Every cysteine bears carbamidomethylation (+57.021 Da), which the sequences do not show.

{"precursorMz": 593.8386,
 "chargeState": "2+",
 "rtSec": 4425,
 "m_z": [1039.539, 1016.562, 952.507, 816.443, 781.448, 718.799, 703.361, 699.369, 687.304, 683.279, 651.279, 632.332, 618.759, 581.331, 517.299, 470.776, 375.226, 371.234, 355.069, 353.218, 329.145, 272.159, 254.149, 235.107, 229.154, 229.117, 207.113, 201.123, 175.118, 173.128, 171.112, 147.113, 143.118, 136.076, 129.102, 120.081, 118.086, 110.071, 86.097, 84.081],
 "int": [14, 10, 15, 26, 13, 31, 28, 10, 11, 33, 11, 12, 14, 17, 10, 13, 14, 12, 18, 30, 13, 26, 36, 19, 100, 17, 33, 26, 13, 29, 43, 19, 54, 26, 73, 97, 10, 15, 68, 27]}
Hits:
  AVTVIADAAKEV (99%)
Modifications: none
Elemental formula: C52H91N13O18
Theoretical neutral mass: 1185.6605 Da
Precursor error: +1.8 ppm
Matched intensity: 41%
Cleavages seen: 9 of 11
Observed mass: 1185.663 Da
Order not fixed by the main ion series: A1-V2
Fragment assignments:
- 84.081: imm. K-NH3
- 86.097: imm. L/I
- 118.086: y1
- 143.118: a2
- 171.112: b2
- 229.117: y2-H2O
- 254.149: b3-H2O
- 272.159: b3
- 329.145: internal-ADAA
- 353.218: b4-H2O
- 371.234: b4
- 375.226: y3
- 470.776: b10(2+)
- 517.299: y5
- 632.332: y6
- 703.361: y7
- 816.443: y8
- 1016.562: y10

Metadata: Enzyme: trypsin.